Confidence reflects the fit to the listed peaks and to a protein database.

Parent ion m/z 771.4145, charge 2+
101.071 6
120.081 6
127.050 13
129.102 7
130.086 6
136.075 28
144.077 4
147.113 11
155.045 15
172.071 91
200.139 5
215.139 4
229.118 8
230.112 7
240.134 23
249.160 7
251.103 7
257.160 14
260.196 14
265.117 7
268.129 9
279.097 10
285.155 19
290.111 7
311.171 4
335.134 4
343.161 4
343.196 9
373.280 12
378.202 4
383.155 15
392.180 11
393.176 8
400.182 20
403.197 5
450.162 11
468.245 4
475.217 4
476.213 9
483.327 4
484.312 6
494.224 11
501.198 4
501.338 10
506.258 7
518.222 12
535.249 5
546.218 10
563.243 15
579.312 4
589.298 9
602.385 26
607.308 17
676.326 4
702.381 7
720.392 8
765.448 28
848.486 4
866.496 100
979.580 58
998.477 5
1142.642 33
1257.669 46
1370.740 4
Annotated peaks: 147.113 = y1, 260.196 = y2, 373.280 = y3, 501.338 = y4, 602.385 = y5, 765.448 = y6, 866.496 = y7, 979.580 = y8, 1142.642 = y9, 1257.669 = y10, 172.071 = b2, 285.155 = b3, 400.182 = b4, 563.243 = b5, 676.326 = b6, 129.102 = y1-18, 130.086 = y1-17, 483.327 = y4-18, 484.312 = y4-17, 848.486 = y7-18, 155.045 = b2-17, 268.129 = b3-17, 383.155 = b4-17, 546.218 = b5-17, 144.077 = a2, 257.160 = a3, 535.249 = a5, 215.139 = internal IT, 229.118 = internal ID, 230.112 = internal TQ, 251.103 = internal DY-28, 265.117 = internal TY, 279.097 = internal DY, 343.161 = internal NID, 343.196 = internal TQI, 378.202 = internal YIT, 392.180 = internal IDY, 393.176 = internal YTQ, 494.224 = internal TYTQ, 506.258 = internal YTQI, 101.071 = immonium Q, 136.075 = immonium Y
Putative peptide: GNIDYITYTQILK
Confidence in the match: firm
Could also be: none in contention
Modified residues: none
Precursor mass error: +0.5 ppm
Share of listed intensity explained: 81%
Cleavages seen: 11 of 12
Protein match: Myosin regulatory light polypeptide 9-like (LOC116302469, A0A6P8ILE7)

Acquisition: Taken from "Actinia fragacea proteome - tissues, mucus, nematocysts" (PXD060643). Source organism: Actinia fragacea. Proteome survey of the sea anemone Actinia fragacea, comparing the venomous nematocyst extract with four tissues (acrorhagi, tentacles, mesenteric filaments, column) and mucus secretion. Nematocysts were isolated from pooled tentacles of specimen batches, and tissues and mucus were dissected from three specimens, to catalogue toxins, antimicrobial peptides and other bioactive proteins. Conditions of this sample: extract: SDT buffer protein extract, trypsin digest. Protein cleavage by trypsin. The measurements were made on Q Exactive HF.